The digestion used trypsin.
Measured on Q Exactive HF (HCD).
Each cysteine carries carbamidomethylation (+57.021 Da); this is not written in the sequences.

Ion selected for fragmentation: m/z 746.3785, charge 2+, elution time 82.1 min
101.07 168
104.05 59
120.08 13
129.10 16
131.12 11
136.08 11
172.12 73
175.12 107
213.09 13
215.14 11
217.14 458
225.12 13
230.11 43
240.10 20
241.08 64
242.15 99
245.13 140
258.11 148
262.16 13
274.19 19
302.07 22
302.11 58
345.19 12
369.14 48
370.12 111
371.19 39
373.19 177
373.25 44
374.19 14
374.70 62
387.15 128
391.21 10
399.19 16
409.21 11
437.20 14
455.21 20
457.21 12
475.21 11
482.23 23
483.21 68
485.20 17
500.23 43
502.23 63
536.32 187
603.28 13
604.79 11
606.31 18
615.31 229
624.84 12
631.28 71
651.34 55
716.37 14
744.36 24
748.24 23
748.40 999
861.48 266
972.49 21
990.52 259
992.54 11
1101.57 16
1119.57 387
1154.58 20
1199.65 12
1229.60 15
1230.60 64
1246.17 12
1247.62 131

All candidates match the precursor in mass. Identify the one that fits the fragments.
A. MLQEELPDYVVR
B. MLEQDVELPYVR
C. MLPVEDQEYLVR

MLQEELPDYVVR, option A.

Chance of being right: 0.99
Ion assignments: 101.07: imm Q | 104.05: imm M | 136.08: imm Y | 175.12: y_1 | 213.09: int(PD) | 217.14: a_2 | 230.11: int(QE-CO) | 240.10: int(QE-H2O) | 242.15: int(LQ) | 245.13: b_2 | 258.11: int(QE) | 274.19: y_2 | 345.19: a_3 | 369.14: int(QEE-H2O) | 371.19: int(LQE) | 373.19: b_3 | 373.25: y_3 | 374.70: y_6++ | 387.15: int(QEE) | 455.21: int(ELPD) | 475.21: int(PDYV) | 485.20: b_4-NH3 | 500.23: int(LQEE) | 502.23: b_4 | 536.32: y_4 | 603.28: a_5 | 615.31: y_10-H2O++ | 631.28: b_5 | 651.34: y_5 | 744.36: b_6 | 748.40: y_6 | 861.48: y_7 | 990.52: y_8 | 1101.57: y_9-H2O | 1119.57: y_9 | 1230.60: y_10-NH3 | 1247.62: y_10